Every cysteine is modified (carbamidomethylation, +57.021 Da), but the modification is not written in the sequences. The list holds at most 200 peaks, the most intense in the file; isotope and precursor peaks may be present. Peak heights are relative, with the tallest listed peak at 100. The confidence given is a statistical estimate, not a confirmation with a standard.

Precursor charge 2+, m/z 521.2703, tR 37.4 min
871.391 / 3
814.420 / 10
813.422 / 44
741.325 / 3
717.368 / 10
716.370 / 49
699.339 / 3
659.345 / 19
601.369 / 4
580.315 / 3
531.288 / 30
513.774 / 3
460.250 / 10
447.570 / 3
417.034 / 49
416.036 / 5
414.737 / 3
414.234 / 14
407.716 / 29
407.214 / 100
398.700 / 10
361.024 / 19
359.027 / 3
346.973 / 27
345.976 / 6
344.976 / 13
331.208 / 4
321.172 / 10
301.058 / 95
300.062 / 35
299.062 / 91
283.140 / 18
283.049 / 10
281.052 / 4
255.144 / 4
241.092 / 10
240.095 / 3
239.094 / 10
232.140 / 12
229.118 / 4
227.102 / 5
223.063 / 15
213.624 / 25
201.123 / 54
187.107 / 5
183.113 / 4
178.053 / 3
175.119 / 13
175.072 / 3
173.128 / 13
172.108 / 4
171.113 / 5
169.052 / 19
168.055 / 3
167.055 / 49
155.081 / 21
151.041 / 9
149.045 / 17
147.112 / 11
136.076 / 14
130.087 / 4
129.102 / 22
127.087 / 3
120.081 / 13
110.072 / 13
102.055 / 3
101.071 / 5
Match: DLPGQAEVGR (prob. 0.99)
Monoisotopic mass: 1040.5251 Da | Explained intensity: 39% | Bond coverage: 8 of 9 | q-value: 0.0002 | Protein match: 182 kDa tankyrase-1-binding protein (Tnks1bp1, P58871) | Position in protein: 1230-1239 | Organism: Mus musculus | Precursor neutral mass: 1040.526 Da | Order not shown by the fragments: D1-L2
Matched peaks: y8++ 407.214, a2 201.123, y7 716.370, y8 813.422, y5 531.288, y8++ isotope 407.716, y6 659.345, PGQ internal 283.140, y1 175.119, y2 232.140, y6-H2O++ 321.172, y8-NH3++ 398.700, y7 isotope 717.368, y8 isotope 814.420, y4 460.250, Q immonium 101.071, b2 229.118, y3 331.208, E immonium 102.055, y7-NH3 699.339

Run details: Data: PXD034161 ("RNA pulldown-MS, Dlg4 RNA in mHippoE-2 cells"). The origin of the sample is Mus musculus. Sample conditions: strain: mHippoE-2; material: hippocampal cell line lysate; extract: RNA pulldown, streptavidin-agarose, biotin elution. Protein digestion was performed with trypsin. Instrument = Q Exactive HF.